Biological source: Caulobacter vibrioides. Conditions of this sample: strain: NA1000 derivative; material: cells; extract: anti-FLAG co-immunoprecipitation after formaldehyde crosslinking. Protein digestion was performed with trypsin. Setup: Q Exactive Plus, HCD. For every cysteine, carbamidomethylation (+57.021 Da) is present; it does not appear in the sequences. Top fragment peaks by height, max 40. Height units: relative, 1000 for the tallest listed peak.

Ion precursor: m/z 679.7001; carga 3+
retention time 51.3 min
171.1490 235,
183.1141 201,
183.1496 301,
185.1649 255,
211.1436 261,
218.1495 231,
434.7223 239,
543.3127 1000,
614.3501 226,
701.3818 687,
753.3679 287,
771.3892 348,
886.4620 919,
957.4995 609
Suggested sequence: QVEVDSLPIVAGQSAPDIAK [highly likely]
Mods: none; Chemical formula: C89H149N23O31; Calculated monoisotopic mass: 2036.0790 Da; Precursor mass error: -0.3 ppm; Intensity explained: 79%; Cleavages seen: 7 of 19; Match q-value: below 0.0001; Source protein: Signal recognition particle protein (srp, A0A0H3CCF4); Protein positions: 155-174; Measured neutral mass: 2036.078 Da
Matched peaks:
* 543.3127 = y5
* 886.4620 = y9
* 701.3818 = y7
* 957.4995 = y10
* 771.3892 = b7
* 183.1496 = LP-CO internal
* 211.1436 = LP internal
* 218.1495 = y2
* 614.3501 = y6